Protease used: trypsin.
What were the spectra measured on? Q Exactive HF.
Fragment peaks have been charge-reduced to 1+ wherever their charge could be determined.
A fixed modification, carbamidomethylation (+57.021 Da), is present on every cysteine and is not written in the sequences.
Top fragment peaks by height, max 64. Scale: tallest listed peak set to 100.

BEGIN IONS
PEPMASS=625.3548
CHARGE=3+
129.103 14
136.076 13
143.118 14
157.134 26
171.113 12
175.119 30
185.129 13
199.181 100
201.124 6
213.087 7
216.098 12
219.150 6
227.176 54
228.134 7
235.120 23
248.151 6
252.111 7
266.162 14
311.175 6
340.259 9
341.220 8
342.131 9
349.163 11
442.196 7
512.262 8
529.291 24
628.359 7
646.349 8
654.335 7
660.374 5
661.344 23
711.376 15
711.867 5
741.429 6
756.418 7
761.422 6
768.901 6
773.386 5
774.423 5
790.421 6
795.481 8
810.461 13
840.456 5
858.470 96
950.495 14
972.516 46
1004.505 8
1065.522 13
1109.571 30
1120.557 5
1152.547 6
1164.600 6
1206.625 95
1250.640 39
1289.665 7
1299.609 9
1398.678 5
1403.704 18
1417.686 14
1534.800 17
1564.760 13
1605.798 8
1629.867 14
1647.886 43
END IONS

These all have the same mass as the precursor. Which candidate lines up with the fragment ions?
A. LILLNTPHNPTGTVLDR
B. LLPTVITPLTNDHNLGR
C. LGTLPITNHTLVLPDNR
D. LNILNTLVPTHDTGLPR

A, i.e. LILLNTPHNPTGTVLDR. Series b and y, matched ions: 12 for A, 3 for B, 3 for C and 3 for D.

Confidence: confident, 99%
Assignments: [(175.119, "y(1)"), (660.374, "y(6)"), (761.422, "y(7)"), (858.470, "y(8)"), (972.516, "y(9)"), (1109.571, "y(10)"), (1206.625, "y(11)"), (654.335, "y(12)++"), (1534.800, "y(14)"), (1647.886, "y(15)"), (227.176, "b(2)"), (340.259, "b(3)"), (840.456, "y(8)-H2O"), (1289.665, "y(12)-H2O"), (1403.704, "y(13)-H2O"), (1629.867, "y(15)-H2O"), (199.181, "a(2)"), (201.124, "TV internal"), (216.098, "NT internal"), (228.134, "LN internal"), (235.120, "PH internal"), (252.111, "HN internal"), (341.220, "LLN internal"), (349.163, "PHN internal")]